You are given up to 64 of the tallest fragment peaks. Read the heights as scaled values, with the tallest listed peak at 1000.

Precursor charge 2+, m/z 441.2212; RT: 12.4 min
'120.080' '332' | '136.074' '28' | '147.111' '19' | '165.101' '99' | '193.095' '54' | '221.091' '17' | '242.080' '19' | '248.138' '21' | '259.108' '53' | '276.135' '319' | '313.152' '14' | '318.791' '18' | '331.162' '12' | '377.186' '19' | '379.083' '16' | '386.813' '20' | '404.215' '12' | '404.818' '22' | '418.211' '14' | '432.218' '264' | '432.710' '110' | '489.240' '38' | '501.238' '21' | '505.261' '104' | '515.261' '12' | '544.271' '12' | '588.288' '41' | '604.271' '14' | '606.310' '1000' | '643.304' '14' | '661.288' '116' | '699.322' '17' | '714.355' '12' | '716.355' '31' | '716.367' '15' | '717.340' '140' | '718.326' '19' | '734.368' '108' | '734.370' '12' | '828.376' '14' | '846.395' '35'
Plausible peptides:
1) FQTTQEK | almost certain, 99%
Formula: C38H60N10O14
Precursor mass error: -1.4 ppm
Share of listed intensity explained: 79%
Cleavages seen: 5 of 6
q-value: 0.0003
Residues whose order the peaks leave open: Q5-E6
Fragment assignments:
- 120.08: imm. F
- 147.11: y1
- 248.14: a2
- 259.11: b2-17
- 276.14: b2
- 313.15: internal QTT-18
- 331.16: internal QTT
- 377.19: b3
- 404.22: y3
- 432.22: prec-18^2+
- 432.71: prec-17^2+
- 505.26: y4
- 606.31: y5
- 716.36: y6-18
- 717.34: y6-17
- 734.37: y6

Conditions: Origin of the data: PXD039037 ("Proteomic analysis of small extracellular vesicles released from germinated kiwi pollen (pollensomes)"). Species: Actinidia chinensis. Extracellular vesicles (pollensomes) were isolated from the medium of kiwi pollen germinated in vitro and profiled by proteomics. The aim was to characterise the vesicle proteome and its markers such as ALIX homolog. Recorded for this sample: material: extracellular vesicles from pollen; treatment: germinated pollen; medium: germination medium (10% sucrose, boric acid, calcium nitrate). The digestion used trypsin. The measurements were made on TripleTOF 6600.